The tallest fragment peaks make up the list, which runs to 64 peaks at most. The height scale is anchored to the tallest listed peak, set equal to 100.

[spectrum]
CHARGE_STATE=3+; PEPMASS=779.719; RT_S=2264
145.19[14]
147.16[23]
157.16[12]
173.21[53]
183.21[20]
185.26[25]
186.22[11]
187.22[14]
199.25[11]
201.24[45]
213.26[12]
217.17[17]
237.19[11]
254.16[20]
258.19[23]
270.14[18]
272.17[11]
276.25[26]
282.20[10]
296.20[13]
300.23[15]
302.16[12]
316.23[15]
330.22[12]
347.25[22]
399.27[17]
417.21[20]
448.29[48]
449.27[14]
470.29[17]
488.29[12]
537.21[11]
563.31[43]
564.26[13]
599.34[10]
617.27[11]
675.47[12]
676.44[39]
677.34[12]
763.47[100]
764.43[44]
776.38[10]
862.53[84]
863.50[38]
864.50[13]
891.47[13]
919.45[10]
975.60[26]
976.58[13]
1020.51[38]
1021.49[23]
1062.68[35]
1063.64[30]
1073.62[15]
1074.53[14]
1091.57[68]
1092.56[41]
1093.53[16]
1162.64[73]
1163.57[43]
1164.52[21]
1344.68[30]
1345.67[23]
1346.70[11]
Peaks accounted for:
145.19	a2
147.16	y1
173.21	b2
258.19	y2-H2O
276.25	y2
282.20	y5^2
330.22	y3-NH3
347.25	y3
448.29	y4
449.27	y4 M+1
563.31	y5
564.26	y5 M+1
675.47	b6
676.44	y6
677.34	y6 M+1
763.47	y7
764.43	y7 M+1
776.38	b7
862.53	y8
863.50	y8 M+1
891.47	b8
975.60	y9
976.58	y9 M+1
1020.51	b9
1021.49	b9 M+1
1062.68	y10
1063.64	y10 M+1
1073.62	b10-H2O
1091.57	b10
1092.56	b10 M+1
1162.64	b11
1163.57	b11 M+1
1344.68	b13-H2O
1345.67	b13-H2O M+1
Candidates, best first: {"ATYTTHTDEAALSLVSLDTAEK": 0.99}
Formula: C100H161N25O39 | Theoretical neutral mass: 2336.1384 Da | Share of listed intensity explained: 71% | Backbone bonds with an ion: 17 of 21 | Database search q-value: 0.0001 | Protein: Basement membrane-specific heparan sulfate proteoglycan core protein isoform X32 (LOC409722, A0A7M7MMJ1) | Location: 1728-1749 | Observed mass: 2336.135 Da

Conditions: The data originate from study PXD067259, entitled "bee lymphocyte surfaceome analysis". Organism: Apis mellifera. Conditions of this sample: material: hemocytes; extract: cell-surface tryptic shaving peptides. The enzyme used for digestion was trypsin. Acquisition details: instrument Orbitrap Exploris 240, fragmentation HCD. Fragments were measured at unit resolution, so match them within 0.5 m/z.